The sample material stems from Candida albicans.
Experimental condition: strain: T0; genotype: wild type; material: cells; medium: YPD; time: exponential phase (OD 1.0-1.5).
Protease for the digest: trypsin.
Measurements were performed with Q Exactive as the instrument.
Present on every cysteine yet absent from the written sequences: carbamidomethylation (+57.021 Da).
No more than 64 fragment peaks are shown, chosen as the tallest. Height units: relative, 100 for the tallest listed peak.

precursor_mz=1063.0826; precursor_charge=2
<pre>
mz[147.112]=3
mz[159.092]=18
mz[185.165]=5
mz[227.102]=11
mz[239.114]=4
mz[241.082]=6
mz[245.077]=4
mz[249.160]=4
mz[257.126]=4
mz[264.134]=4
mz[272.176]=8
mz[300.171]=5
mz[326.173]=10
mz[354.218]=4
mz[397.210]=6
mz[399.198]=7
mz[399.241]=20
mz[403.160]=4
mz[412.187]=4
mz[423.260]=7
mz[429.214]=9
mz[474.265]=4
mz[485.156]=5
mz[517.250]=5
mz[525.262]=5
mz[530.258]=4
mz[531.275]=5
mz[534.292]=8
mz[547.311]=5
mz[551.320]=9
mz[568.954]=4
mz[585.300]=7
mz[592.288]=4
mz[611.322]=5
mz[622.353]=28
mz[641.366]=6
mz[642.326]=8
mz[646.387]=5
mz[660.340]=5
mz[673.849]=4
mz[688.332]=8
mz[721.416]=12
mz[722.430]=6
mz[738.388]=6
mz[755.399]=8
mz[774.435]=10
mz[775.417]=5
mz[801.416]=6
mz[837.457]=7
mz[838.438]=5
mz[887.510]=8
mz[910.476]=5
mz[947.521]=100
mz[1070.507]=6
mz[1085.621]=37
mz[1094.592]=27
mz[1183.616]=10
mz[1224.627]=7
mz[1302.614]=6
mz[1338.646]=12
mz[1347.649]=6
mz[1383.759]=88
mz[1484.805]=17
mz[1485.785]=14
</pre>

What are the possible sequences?
LVWLETPSNPTLQVTDIAK (secure)

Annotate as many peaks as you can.
1383.759 (y13), 1085.621 (y10), 399.241 (b3), 159.092 (immonium W), 1484.805 (y14), 774.435 (y7), 429.214 (internal WLE), 887.510 (y8), 641.366 (b5), 547.311 (y5), 646.387 (y6), 185.165 (a2), 147.112 (y1)
Probable second peptide in the scan: IKNNDGLTAQQYIEEEDEFPEVAQYLK (3+), giving 423.260 (y3), 551.320 (y4), 585.300 (b5), 622.353 (y5), 642.326 (b6), 947.521 (y8), 1094.592 (y9), 1183.616 (b11)